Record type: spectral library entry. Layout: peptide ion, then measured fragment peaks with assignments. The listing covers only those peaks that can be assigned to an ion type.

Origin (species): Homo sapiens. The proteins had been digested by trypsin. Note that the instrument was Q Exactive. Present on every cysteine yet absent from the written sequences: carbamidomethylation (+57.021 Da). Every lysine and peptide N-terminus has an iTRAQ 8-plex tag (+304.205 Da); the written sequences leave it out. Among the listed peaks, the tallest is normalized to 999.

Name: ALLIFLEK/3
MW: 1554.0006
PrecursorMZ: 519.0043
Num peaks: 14
102.06 22 immonium E
305.21 144 cleaved tag
376.25 544 b1
451.31 606 y1
461.34 105 a2
489.33 773 b2
562.34 146 y2-H2O
574.42 122 a3
580.36 353 y2
602.41 999 b3
687.50 45 a4
693.44 142 y3
715.50 477 b4
840.51 63 y4
Match confidence: very high, 99%

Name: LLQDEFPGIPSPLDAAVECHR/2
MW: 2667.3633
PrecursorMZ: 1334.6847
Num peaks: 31
110.07 155 immonium H
175.12 296 y1
183.15 79 int IP-CO
211.14 79 int IP
245.08 35 int DE
312.18 71 y2
326.17 61 int PLD
374.17 65 int EFP
390.30 163 a1
418.29 999 b1
472.21 163 y3
503.38 77 a2
531.38 397 b2
601.25 98 y4
631.43 33 a3
659.44 227 b3
700.32 33 y5
771.36 71 y6
774.46 473 b4
842.39 547 y7
903.51 391 b5
957.42 26 y8
1022.59 147 a6
1050.58 277 b6
1167.55 35 y10
1204.65 117 b8
1317.72 85 b9
1351.64 390 y12
1521.77 31 y14
1618.80 248 y15
1765.88 27 y16
Match confidence: very high, 99%